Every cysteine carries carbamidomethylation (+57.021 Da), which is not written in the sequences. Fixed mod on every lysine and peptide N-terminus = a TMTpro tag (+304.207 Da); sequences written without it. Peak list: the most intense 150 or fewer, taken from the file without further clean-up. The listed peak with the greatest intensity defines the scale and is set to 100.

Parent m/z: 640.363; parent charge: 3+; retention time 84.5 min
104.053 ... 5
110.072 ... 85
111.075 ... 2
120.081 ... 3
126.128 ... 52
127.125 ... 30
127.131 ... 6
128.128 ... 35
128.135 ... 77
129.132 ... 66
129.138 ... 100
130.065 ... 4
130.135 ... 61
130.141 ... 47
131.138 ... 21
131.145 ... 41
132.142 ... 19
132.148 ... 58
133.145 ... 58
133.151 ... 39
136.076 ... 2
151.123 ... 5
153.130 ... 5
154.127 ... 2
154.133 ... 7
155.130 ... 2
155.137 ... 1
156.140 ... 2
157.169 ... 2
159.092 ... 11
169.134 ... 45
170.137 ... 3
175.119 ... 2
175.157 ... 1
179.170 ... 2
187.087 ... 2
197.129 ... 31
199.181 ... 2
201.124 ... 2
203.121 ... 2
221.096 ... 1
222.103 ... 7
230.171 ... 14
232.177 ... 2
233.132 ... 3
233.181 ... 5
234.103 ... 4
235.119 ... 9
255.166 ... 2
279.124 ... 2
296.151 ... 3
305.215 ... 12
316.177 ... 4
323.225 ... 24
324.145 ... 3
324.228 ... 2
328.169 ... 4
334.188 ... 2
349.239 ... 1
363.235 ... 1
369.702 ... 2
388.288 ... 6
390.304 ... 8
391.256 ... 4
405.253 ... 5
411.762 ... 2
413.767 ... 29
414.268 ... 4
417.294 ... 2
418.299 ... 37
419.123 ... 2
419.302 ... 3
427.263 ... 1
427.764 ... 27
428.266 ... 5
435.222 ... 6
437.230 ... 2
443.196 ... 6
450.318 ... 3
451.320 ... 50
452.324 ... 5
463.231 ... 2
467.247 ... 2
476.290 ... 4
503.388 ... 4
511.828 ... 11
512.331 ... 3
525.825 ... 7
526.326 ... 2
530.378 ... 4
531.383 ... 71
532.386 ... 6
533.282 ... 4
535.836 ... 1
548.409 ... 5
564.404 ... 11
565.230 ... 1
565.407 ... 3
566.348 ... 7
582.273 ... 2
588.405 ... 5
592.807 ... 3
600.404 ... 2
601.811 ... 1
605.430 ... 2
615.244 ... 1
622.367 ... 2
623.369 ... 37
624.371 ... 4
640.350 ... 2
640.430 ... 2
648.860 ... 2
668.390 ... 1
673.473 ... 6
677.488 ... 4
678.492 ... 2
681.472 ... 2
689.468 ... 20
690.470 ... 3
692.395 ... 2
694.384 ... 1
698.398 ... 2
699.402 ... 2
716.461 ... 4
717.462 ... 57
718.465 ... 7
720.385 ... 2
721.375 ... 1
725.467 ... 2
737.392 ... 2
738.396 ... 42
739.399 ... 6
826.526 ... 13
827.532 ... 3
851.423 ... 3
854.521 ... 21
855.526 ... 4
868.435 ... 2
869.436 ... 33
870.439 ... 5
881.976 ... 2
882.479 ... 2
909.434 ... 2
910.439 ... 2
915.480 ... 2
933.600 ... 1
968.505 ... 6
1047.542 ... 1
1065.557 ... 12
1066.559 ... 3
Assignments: 451.320: y1 +K | 566.348: y2 +D | 623.369: y3 +G | 738.396: y4 +N(deam) | 369.702: y4 2+ | 869.436: y5 +M | 435.222: y5 2+ | 968.505: y6 +V | 1065.557: y7 +P | 533.282: y7 2+ | 601.811: y8 2+ +H | 418.299: b1 +L | 531.383: b2 +L | 717.462: b3 +W | 854.521: b4 +H | 427.764: b4 2+ | 476.290: b5 2+ +P | 525.825: b6 2+ +V | 648.860: b8 2+ +MN(deam) | 720.385: y4-H2O | 721.375: y4-NH3 | 851.423: y5-H2O | 1047.542: y7-H2O | 592.807: y8-H2O 2+ | 390.304: a1 | 503.388: a2 | 689.468: a3 | 826.526: a4 | 169.134: int. PV-CO | 197.129: int. PV | 235.119: int. HP | 296.151: int. WH-CO | 324.145: int. WH | 328.169: int. PVM | 334.188: int. HPV | 419.123: int. MN(deam)GD | 437.230: int. LWH | 443.196: int. PVMN(deam) | 615.244: int. PVMN(deam)GD | 104.053: imm. M | 110.072: imm. H | 159.092: imm. W | 305.215: tag ion | 126.128: reporter | 127.125: reporter | 127.131: reporter | 128.128: reporter | 128.135: reporter | 129.132: reporter | 129.138: reporter | 130.135: reporter | 130.141: reporter | 131.138: reporter | 131.145: reporter | 132.142: reporter | 132.148: reporter | 133.145: reporter | 133.151: reporter | 111.075: imm. H 13C | 170.137: int. PV-CO 13C | 419.302: b1 13C | 428.266: b4 2+ 13C | 452.324: y1 13C | 526.326: b6 2+ 13C | 532.386: b2 13C | 624.371: y3 13C | 690.470: a3 13C | 718.465: b3 13C | 739.399: y4 13C | 827.532: a4 13C | 855.526: b4 13C | 870.439: y5 13C | 1066.559: y7 13C
Candidates:
- LLWHPVMN(deam)GDK, probability 0.99
Chemical formula: C76[13C]14H141N17[15N]4O22S | Monoisotopic mass: 1918.0632 Da | Intensity explained: 84% | Source protein: Myoferlin (MYOF, Q9NZM1) | Location: 1248-1258 | Protein's organism: Homo sapiens | Neutral mass: 1918.067 Da | Residues the ladder does not order: none

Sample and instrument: Conditions of this sample: organism: Homo sapiens; influenza A virus; strain: A549; material: cells; fraction: F13. Protein digestion was performed with trypsin. Spectra were acquired by HCD fragmentation.